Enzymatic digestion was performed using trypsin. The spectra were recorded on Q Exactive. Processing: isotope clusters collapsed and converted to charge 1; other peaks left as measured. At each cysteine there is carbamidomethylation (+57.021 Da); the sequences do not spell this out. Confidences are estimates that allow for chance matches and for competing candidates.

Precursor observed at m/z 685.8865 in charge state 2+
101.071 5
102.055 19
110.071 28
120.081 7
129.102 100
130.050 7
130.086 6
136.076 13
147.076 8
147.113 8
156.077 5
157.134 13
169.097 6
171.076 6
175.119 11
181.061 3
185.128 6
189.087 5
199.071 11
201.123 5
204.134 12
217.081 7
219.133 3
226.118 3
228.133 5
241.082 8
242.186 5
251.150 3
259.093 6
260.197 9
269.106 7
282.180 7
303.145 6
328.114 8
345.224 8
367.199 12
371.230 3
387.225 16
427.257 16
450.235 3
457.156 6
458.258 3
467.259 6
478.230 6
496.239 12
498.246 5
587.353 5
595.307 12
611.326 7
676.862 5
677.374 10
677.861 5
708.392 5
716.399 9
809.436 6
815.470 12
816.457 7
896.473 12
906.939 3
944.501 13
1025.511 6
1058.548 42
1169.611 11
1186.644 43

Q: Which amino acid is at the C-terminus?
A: Arginine, written R.

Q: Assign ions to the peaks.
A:
- 175.119: y1
- 345.224: y3
- 587.353: y5
- 716.399: y6
- 815.470: y7
- 944.501: y8
- 1058.548: y9
- 1186.644: y10
- 185.128: b2
- 1169.611: y10-17
- 157.134: a2
- 677.374: parent-17^2
- 102.055: imm. E

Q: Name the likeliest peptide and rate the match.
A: ALKNEVELEGLR
Posterior probability: 0.99
Other candidates: none close

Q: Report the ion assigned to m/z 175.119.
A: Peak m/z 175.119 -> y1: the last residue (R), charge 1+.